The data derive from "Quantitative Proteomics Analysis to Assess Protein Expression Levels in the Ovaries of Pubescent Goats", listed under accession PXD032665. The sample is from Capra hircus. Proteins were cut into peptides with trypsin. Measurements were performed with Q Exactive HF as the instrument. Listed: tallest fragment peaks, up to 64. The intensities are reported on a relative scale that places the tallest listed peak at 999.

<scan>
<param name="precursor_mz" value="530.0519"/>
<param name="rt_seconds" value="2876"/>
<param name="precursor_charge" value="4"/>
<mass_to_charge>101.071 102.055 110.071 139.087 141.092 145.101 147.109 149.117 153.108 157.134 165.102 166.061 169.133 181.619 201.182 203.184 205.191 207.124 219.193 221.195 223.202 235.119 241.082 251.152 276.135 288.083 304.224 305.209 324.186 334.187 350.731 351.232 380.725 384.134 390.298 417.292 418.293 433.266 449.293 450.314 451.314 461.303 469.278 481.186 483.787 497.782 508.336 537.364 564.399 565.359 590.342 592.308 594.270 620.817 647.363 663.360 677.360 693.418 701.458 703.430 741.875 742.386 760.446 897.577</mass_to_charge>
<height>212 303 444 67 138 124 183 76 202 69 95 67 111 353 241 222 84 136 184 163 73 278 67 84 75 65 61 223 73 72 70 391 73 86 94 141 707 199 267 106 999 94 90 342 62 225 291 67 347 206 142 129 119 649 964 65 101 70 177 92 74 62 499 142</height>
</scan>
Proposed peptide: [iTRAQ8plex]-AVD[Carbamidomethyl]IPHMDIEALK[iTRAQ8plex], probability 0.45; alternatively none of these, probability 0.55
Interpreted peaks: 451.314 [y1], 564.399 [y2], 647.363 [b3], 760.446 [b4], 497.782 [b6^2+], 620.817 [b8^2+], 677.360 [b9^2+], 741.875 [b10^2+], 384.134 [int. HMD], 481.186 [int. PHMD], 594.270 [int. PHMDI], 102.055 [E immonium], 110.071 [H immonium], 305.209 [cleaved tag]